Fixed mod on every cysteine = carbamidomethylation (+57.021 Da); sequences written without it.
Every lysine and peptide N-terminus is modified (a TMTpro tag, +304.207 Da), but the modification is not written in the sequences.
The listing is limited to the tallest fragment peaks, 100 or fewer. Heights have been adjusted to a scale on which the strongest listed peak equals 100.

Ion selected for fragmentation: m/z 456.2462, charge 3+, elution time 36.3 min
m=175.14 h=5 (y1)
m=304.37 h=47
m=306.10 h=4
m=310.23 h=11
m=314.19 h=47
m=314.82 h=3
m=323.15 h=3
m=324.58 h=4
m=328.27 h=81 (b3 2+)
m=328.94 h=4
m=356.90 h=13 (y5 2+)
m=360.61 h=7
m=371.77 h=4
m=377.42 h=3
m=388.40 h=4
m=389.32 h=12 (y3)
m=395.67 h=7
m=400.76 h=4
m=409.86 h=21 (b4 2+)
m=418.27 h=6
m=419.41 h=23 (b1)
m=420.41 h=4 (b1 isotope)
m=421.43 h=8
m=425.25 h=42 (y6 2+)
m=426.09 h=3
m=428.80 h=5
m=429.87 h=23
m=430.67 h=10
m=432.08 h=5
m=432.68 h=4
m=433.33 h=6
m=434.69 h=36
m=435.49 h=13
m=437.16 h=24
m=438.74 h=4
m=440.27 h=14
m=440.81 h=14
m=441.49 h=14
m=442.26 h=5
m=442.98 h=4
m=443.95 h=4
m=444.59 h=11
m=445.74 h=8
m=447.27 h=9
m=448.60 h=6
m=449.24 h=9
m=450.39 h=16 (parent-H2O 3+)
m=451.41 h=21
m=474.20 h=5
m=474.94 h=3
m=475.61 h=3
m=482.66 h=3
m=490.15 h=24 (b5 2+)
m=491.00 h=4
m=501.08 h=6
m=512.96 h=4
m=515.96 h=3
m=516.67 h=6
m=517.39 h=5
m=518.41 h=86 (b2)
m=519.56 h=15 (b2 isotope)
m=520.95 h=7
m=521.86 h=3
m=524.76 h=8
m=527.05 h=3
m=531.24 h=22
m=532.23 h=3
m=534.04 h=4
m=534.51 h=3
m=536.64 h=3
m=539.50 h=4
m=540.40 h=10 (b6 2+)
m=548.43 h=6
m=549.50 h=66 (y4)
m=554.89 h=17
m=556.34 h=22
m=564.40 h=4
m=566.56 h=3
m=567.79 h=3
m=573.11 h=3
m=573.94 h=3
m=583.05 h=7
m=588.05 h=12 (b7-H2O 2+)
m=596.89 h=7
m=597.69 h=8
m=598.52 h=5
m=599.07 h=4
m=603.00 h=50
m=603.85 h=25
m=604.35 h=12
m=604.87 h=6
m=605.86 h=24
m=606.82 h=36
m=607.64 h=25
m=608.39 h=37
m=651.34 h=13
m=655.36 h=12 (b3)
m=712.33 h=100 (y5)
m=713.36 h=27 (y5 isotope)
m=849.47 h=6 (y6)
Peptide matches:
* NVHYCTLR - very high, 99%
Formula: C53[13C]7H96N16[15N]2O16S | Precursor mass error: +1.4 ppm | Share of listed intensity explained: 41% | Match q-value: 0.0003 | Source protein: Negative elongation factor B (Nelfb, Q8C4Y3) | Observed mass: 1365.717 Da

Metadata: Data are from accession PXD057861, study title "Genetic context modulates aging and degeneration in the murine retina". Source species: Mus musculus. Experimental condition: material: retina; mixed conditions: nine mouse strains at 4, 12 and 18 months, both sexes, plus pooled carrier channel. The protease here was trypsin. Fragment spectra were generated by CID and measured on Orbitrap Eclipse. The fragment scans are low resolution (about ±0.5 m/z).